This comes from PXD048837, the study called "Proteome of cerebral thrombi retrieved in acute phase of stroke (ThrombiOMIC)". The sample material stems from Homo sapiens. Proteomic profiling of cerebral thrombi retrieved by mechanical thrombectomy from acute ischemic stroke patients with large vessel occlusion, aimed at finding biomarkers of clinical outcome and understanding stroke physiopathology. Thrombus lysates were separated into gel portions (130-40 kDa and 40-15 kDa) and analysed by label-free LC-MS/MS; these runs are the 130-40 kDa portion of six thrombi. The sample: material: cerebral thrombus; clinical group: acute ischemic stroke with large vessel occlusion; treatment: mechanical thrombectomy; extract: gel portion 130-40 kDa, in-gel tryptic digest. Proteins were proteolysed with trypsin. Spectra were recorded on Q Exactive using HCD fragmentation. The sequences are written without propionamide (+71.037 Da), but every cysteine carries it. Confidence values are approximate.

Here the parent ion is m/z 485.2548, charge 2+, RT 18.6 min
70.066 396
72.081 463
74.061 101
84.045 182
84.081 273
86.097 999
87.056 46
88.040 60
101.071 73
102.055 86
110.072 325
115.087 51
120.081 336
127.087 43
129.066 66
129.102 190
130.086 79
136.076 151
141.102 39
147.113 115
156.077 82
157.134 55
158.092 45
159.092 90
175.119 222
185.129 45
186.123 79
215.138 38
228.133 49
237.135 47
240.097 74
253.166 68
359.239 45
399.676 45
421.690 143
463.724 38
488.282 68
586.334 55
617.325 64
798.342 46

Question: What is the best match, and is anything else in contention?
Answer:
1. (pyro)-QQLEELAR [0.99]

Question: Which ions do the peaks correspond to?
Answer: 86.10 (L/I immonium), 175.12 (y(1)), 84.05 (a(1)), 102.06 (E immonium), 240.10 (b(2)), 101.07 (Q immonium), 488.28 (y(4)), 617.33 (y(5)), 359.24 (y(3)), 158.09 (y(1)-17)